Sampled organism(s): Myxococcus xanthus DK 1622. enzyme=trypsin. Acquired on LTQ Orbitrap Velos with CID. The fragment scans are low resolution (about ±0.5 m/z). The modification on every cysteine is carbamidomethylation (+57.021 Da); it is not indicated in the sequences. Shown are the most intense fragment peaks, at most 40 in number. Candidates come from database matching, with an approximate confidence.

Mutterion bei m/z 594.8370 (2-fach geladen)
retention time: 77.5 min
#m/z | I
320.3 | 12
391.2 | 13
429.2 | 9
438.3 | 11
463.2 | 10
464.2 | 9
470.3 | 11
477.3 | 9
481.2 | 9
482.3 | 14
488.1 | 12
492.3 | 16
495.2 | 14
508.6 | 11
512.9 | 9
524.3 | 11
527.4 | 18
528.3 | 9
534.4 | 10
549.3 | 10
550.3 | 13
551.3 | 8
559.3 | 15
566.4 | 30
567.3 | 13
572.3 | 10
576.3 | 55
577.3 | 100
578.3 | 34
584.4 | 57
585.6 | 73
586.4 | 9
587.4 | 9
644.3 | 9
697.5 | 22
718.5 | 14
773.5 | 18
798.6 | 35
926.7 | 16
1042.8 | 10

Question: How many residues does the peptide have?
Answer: Peptide length = 12 residues.

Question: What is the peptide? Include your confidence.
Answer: DFGATLGGPILK
Estimated probability: 0.99
Alternative assignments: nothing close

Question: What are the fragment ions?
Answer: b3 (320.3), b4 (391.2), y4 (470.3), b5 (492.3), y5 (527.4), y5 13C (528.3), a6 (577.3), y6 (584.4), p-H2O++ (585.6), b7-H2O (644.3), y7 (697.5), y8 (798.6), y10 (926.7)